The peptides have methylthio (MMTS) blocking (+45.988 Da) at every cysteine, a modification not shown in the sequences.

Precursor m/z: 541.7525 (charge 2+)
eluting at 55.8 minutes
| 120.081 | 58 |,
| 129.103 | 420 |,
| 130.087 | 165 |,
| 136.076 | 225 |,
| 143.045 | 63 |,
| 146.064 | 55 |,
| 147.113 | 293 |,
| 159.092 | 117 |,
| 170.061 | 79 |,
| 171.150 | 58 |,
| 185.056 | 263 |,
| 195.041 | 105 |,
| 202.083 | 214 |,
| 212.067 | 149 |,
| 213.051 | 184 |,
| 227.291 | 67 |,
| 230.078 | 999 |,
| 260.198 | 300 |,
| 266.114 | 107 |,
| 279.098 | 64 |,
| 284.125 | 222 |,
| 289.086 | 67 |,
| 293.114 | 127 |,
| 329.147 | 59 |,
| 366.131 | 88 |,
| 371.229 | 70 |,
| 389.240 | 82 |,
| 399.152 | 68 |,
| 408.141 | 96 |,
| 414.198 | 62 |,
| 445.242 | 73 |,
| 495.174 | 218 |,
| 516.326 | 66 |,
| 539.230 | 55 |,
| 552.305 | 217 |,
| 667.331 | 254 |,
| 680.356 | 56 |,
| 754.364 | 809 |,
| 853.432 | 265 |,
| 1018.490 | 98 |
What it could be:
  DNVSN(+0.98)YELK [99%]
PTMs: deamidation on N5 | Molecular formula: C46H71N11O19 | Theoretical neutral mass: 1081.4928 Da | Bonds covered: 7 of 8 | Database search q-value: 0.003 | Precursor neutral mass: 1081.490 Da | Residues whose order the peaks leave open: D1-N2
Fragment annotation: y1-18 (129.103), y1-17 (130.087), immonium Y (136.076), y1 (147.113), a2 (202.083), b2-18 (212.067), b2-17 (213.051), b2 (230.078), y2 (260.198), internal-N(+0.98)Y (279.098), internal-YE (293.114), b3 (329.147), internal-SN(+0.98)Y (366.131), y3-18 (371.229), y3 (389.240), b4-17 (399.152), internal-N(+0.98)YE (408.141), internal-SN(+0.98)YE (495.174), y4 (552.305), y5 (667.331), y6 (754.364), y7 (853.432)

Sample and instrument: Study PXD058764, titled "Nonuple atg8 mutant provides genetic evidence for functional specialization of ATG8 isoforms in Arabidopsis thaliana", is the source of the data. The biological source of the sample is Arabidopsis thaliana. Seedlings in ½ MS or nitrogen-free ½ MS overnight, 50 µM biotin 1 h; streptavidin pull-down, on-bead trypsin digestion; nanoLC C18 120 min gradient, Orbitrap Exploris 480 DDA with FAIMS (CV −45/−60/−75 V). Sample conditions: strain: Col-0; material: seedlings, 7-day-old; extract: streptavidin pull-down of biotinylated proteins, on-bead trypsin digest. The peptides come from proteins digested with trypsin. The instrument was Orbitrap Exploris 480, and the fragmentation method was HCD.